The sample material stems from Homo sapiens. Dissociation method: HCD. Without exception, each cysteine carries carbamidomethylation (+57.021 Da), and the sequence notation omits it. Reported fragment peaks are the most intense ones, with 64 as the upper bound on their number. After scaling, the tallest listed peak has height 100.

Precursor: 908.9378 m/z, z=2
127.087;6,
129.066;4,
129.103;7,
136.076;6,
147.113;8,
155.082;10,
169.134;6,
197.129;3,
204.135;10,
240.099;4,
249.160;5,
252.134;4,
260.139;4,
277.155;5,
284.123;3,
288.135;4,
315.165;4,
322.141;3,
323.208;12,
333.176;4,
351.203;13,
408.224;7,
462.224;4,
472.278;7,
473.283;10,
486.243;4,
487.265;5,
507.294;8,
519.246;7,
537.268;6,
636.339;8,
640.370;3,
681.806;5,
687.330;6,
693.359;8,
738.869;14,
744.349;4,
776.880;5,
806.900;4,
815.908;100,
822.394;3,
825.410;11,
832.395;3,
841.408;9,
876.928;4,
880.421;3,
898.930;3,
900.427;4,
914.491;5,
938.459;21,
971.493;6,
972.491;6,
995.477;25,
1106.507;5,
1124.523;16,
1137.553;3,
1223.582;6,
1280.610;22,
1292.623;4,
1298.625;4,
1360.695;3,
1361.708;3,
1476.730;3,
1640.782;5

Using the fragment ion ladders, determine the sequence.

The precursor appears at m/z 908.9378 with charge 2+; its neutral mass is 1815.861 Da.

y ions in order from the C-terminus, measured from water plus a proton (19.018):
y1 147.113: +128.095 = K
y2 204.135: +57.022 = G
y3 333.176: +129.041 = E
y4 462.224: +129.048 = E
y5 519.246: +57.022 = G
y7 687.330: +168.084 = a gap that fits A + P (order open)
y8 744.349: +57.019 = G
y9 841.408: +97.059 = P
y10 938.459: +97.051 = P
y11 995.477: +57.018 = G
y12 1124.523: +129.046 = possibly E
y13 1223.582: +99.059 = V
y14 1280.610: +57.028 = G
y16 1476.730: +196.120 = a gap that fits P + V (order open)
Subtract the last y ion from the whole peptide (MH+): 340.14 = an unresolved gap

From a start of one proton (1.007), the b ions read from the N-terminal end:
b 284.123: +283.116 = a gap that fits P + W (order open)
b 537.268: +253.145 = a gap that fits P + R (order open)
b 693.359: +156.091 = a gap that fits R, or G + V (order open)
b 822.394: +129.035 = possibly E
b 1298.625: +476.231 = an unresolved gap

Between the cleavages of b 284.123 and y 1476.730, by the precursor mass: 57.02 = G

Result: <gap 283.116>G<gap 196.120>GV<gap 129.035>GPPG<gap 168.084>GEEGK, incomplete where a mass is shown.

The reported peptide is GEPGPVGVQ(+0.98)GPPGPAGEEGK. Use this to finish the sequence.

GEP accounts for the 283.116 gap (calc. 283.117).
PV accounts for the 196.120 gap (calc. 196.121).
Q(+0.98) accounts for the 129.035 gap (calc. 129.043).
PA accounts for the 168.084 gap (calc. 168.090).
Calculated mass 1815.864 Da; observed 1815.861 Da.

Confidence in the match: 99%
Identified fragments: int PG-CO at 127.087 | int AG at 129.066 | y1-H2O at 129.103 | y1 at 147.113 | int PG at 155.082 | int PV-CO at 169.134 | int PV at 197.129 | y2 at 204.135 | int PGP at 252.134 | b3 at 284.123 | y3-H2O at 315.165 | y3 at 333.176 | int PGPV at 351.203 | int PGPVG at 408.224 | y4 at 462.224 | int PGPVGV at 507.294 | y5 at 519.246 | b6 at 537.268 | y7 at 687.330 | b8 at 693.359 | y16++ at 738.869 | y8 at 744.349 | y18-H2O++ at 806.900 | y18++ at 815.908 | b9 at 822.394 | y9 at 841.408 | y19++ at 880.421 | precursor-NH3++ at 900.427 | y10 at 938.459 | y11 at 995.477 | y12-H2O at 1106.507 | y12 at 1124.523 | y13 at 1223.582 | y14 at 1280.610 | b15 at 1298.625 | y16 at 1476.730